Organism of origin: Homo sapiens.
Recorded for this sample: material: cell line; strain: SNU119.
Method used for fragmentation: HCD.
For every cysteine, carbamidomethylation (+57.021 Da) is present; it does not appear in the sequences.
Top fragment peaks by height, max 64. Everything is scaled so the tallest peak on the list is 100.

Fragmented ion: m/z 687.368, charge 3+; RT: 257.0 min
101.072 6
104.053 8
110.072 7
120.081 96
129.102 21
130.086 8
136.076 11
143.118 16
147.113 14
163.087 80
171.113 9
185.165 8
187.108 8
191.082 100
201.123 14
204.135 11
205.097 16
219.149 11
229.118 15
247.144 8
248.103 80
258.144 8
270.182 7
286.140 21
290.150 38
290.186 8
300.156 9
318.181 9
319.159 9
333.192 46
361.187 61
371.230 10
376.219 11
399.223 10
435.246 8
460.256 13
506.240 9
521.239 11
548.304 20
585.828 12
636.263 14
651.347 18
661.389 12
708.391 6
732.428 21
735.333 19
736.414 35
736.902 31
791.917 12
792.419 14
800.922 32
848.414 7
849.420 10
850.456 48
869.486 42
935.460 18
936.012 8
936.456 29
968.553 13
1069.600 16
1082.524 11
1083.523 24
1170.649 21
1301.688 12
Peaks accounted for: {"101.07": "imm(Q)", "104.05": "imm(M)", "110.07": "imm(H)", "120.08": "imm(F)", "129.10": "y1-H2O", "130.09": "y1-NH3", "143.12": "int. GI-CO", "147.11": "y1", "163.09": "a1", "171.11": "int. GI", "191.08": "b1", "201.12": "int. TV", "229.12": "int. VE", "248.10": "b2", "258.14": "y2-NH3", "270.18": "int. GIV", "286.14": "int. VEG", "300.16": "int. EGL", "333.19": "a3", "361.19": "b3", "376.22": "y3", "399.22": "int. GIVE", "435.25": "y8++", "460.26": "b4", "548.30": "y5", "585.83": "y11++", "651.35": "y12++", "661.39": "y6", "732.43": "y7", "791.92": "y15-H2O++", "792.42": "y15-H2O++ iso1", "800.92": "y15++", "850.46": "y16++", "869.49": "y8", "968.55": "y9", "1069.60": "y10", "1170.65": "y11", "1301.69": "y12"}
Proposed peptide: [+43.0058]-FGIVEGLMTTVHAITATQK
Confidence: confident
Competing matches: none close
PTMs: carbamylation on the N-terminus
Molecular formula: C91H150N24O28S
Calculated monoisotopic mass: 2059.0772 Da
Backbone bonds with an ion: 14 of 18
Species: Homo sapiens
Observed mass: 2059.082 Da
Order not shown by the fragments: E5-L7, T15-A16, T17-Q18